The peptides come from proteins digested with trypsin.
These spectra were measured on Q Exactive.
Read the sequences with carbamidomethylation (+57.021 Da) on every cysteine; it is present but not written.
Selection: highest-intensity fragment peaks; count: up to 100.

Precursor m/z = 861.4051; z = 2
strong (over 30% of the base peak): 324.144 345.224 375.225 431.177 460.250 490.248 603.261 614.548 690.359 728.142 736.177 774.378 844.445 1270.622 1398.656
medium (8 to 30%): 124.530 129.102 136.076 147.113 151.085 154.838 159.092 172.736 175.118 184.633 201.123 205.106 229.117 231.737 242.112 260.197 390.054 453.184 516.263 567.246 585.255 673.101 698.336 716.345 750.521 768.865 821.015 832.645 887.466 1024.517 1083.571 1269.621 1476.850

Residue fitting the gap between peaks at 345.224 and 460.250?
With a residue mass of 115.027, aspartate (D) matches the gap of 115.026.

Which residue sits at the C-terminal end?
Arginine [R].

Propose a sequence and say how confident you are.
WHETGSHIAAGDDIGR (confident)

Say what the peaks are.
imm(W) = 159.092, y(1) = 175.118, b(2) = 324.144, y(3) = 345.224, b(3) = 453.184, y(4) = 460.250, y(8) = 774.378, y(9) = 887.466, y(10) = 1024.517, y(13) = 1269.621, y(14) = 1398.656

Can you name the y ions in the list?
y1, y3, y4, y8, y9, y10, y13 and y14.

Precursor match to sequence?
The deviation from the calculated m/z of 861.4031 is +2.3 ppm.